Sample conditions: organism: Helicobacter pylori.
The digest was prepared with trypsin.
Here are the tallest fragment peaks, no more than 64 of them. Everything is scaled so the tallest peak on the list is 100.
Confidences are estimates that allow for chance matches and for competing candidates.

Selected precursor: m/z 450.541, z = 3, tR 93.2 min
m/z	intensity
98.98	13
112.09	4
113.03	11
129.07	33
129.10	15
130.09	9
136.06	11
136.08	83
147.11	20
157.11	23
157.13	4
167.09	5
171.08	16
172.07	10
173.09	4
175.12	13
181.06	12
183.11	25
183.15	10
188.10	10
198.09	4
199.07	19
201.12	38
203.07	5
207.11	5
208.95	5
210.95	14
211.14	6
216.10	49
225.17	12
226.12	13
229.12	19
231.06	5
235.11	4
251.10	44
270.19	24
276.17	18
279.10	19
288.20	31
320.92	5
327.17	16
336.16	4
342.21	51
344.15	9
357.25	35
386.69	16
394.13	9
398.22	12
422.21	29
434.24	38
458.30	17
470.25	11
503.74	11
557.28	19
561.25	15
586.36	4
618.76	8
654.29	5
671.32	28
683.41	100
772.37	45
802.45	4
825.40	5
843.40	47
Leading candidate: LDDYATNSH[+57.0215]TR [75%] or anything else [25%]
Fragment assignments: imm. Y at 136.08; y7 at 843.40; y6 at 772.37; a2 at 201.12; y7²⁺ at 422.21; y5 at 671.32; y1-H2O at 157.11; y4 at 557.28; b2 at 229.12; y2 at 276.17; y6²⁺ at 386.69; y9²⁺ at 561.25; y1 at 175.12; y8²⁺ at 503.74; y3 at 470.25; b3 at 344.15; internal DDY at 394.13; y10²⁺ at 618.76; y7-H2O at 825.40; y5-NH3 at 654.29; imm. R-NH3 at 112.09; y5²⁺ at 336.16